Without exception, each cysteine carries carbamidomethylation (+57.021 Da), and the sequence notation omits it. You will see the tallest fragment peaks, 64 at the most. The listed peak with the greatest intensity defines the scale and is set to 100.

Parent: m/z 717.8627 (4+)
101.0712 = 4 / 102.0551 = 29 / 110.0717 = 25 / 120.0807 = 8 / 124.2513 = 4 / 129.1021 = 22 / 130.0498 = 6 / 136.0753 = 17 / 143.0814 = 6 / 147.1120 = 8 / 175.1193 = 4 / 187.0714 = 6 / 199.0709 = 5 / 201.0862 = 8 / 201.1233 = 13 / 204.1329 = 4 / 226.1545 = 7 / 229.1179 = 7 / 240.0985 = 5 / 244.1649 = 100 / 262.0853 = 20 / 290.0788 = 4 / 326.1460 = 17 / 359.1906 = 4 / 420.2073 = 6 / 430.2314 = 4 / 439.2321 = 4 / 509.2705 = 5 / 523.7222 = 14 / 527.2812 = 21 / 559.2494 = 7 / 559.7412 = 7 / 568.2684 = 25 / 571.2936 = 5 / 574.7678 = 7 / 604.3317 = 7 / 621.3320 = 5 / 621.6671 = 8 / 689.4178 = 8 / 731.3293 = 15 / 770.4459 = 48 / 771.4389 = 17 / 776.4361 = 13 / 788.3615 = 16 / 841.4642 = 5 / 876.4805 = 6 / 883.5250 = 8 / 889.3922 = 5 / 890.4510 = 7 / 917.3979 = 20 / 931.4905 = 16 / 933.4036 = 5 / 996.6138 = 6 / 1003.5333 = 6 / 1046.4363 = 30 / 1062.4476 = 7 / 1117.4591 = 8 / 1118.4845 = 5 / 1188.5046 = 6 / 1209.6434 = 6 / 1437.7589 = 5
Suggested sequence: STHIEYGEEAAEVEQQALLPSVKDPK - confident, 99%
Modifications: none
Formula: C125H198N32O45
Precursor error: +1.0 ppm
Cleavages seen: 16 of 25
Peak annotations: 101.0712 -> imm(Q), 102.0551 -> imm(E), 110.0717 -> imm(H), 129.1021 -> y1-H2O, 136.0753 -> imm(Y), 143.0814 -> internal AA, 147.1120 -> y1, 187.0714 -> internal GE, 201.0862 -> internal EA, 201.1233 -> internal EV-CO, 226.1545 -> y2-H2O, 229.1179 -> internal EV, 244.1649 -> y2, 326.1460 -> b3, 359.1906 -> y3, 430.2314 -> internal SVKD, 439.2321 -> b4, 523.7222 -> b9++, 527.2812 -> internal PSVKD, 559.2494 -> b10++, 568.2684 -> b5, 731.3293 -> b6, 770.4459 -> y7, 776.4361 -> y14++, 788.3615 -> b7, 876.4805 -> y16++, 883.5250 -> y8, 917.3979 -> b8, 996.6138 -> y9, 1046.4363 -> b9, 1117.4591 -> b10, 1188.5046 -> b11

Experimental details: The enzyme used for digestion was trypsin. Instrument | Q Exactive.